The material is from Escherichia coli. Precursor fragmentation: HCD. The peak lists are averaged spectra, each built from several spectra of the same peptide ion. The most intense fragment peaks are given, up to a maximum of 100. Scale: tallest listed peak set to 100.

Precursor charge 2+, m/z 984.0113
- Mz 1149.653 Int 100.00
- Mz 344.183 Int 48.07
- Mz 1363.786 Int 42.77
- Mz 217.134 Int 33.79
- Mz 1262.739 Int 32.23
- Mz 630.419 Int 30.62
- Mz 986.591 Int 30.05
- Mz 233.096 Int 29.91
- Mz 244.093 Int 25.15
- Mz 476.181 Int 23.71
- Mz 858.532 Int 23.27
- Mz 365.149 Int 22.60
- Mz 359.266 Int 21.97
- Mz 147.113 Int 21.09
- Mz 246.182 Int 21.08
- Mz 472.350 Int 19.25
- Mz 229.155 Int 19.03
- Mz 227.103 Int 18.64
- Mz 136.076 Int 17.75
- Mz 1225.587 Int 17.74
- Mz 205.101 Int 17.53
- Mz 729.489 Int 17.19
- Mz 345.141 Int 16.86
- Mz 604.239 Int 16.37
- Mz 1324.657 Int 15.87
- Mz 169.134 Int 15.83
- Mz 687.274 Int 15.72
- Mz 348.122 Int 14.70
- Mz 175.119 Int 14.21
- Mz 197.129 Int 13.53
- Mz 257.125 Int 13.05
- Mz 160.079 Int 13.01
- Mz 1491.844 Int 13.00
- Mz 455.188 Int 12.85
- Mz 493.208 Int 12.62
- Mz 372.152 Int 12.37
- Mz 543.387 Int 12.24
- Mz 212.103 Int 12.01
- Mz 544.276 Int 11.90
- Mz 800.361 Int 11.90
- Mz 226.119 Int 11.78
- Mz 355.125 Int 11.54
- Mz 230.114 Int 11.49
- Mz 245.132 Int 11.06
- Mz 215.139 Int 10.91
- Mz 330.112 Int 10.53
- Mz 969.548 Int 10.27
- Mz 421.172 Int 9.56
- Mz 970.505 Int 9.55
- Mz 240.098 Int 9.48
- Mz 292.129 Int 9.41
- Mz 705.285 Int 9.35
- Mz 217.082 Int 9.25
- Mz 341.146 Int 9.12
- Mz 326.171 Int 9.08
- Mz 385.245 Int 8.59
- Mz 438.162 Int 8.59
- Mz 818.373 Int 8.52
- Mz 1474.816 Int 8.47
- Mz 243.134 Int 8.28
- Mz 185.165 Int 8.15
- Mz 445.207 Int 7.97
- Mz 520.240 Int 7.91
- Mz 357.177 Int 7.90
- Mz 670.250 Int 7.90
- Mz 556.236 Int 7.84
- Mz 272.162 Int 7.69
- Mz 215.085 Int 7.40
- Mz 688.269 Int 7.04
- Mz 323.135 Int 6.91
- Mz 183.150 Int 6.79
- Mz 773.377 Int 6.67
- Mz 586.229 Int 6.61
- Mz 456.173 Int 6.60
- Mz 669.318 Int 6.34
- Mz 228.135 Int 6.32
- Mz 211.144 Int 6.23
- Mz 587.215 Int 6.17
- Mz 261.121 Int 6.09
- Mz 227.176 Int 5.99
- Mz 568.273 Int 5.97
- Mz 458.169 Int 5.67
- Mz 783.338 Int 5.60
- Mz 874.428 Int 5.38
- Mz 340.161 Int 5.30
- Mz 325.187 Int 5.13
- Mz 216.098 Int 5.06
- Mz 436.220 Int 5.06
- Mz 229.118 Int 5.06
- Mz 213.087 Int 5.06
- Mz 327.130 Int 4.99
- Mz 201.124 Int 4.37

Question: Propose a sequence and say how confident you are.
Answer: MTDQQTIYQEVSALLVK (firm)

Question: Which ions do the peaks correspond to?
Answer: Y immonium = 136.076 | y1 = 147.113 | internal TI-H2O = 197.129 | internal EV-CO = 201.124 | a2 = 205.101 | internal QT-H2O = 212.103 | b2-H2O = 215.085 | internal TI = 215.139 | internal DQ-CO = 216.098 | internal TD = 217.082 | internal LL = 227.176 | internal EV = 229.118 | y2-NH3 = 229.155 | internal QT = 230.114 | b2 = 233.096 | internal DQ = 244.093 | y2 = 246.182 | internal QQ = 257.125 | internal SAL = 272.162 | internal YQ = 292.129 | internal TDQ-H2O = 327.130 | b3-H2O = 330.112 | internal TDQ = 345.141 | b3 = 348.122 | internal QEV = 357.177 | y3 = 359.266 | internal DQQ = 372.152 | internal SALL = 385.245 | internal YQE = 421.172 | b4-H2O = 458.169 | y4 = 472.350 | b4 = 476.181 | internal YQEV = 520.240 | y5 = 543.387 | b5-H2O = 586.229 | b5-NH3 = 587.215 | b5 = 604.239 | y6 = 630.419 | b6-H2O = 687.274 | b6-H2O+i = 688.269 | b6 = 705.285 | y7 = 729.489 | b7-H2O = 800.361 | b7 = 818.373 | y8 = 858.532 | y9 = 986.591 | y10 = 1149.653 | y11 = 1262.739 | y12 = 1363.786 | y13-NH3 = 1474.816 | y13 = 1491.844

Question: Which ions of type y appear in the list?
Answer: y1, y2, y3, y4, y5, y6, y7, y8, y9, y10, y11, y12 and y13.

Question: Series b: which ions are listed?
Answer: b2, b3, b4, b5, b6 and b7.

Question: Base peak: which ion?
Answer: m/z 1149.653 is labelled y10, which refers to the last 10 residues (YQEVSALLVK), charge 1+.